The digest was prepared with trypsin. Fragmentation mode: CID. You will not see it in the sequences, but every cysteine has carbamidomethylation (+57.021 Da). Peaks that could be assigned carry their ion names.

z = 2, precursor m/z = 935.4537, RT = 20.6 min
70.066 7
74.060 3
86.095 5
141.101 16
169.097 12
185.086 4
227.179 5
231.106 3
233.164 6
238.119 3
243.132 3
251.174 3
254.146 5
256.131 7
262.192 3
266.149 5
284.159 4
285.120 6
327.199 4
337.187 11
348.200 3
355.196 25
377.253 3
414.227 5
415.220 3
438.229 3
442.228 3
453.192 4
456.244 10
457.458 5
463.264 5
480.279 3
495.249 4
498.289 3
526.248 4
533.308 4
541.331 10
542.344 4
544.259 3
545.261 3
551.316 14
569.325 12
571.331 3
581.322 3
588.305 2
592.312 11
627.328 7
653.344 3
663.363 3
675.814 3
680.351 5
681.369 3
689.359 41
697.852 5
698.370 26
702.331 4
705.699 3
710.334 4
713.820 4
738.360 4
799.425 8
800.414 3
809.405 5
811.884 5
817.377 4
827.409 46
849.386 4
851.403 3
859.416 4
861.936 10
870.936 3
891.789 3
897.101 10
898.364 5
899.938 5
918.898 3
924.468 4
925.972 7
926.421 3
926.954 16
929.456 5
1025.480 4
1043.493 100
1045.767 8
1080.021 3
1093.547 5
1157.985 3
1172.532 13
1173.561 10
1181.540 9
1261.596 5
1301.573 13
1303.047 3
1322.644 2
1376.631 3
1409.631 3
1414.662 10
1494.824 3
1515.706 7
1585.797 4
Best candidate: unidentified
Neutral mass: 1868.893 Da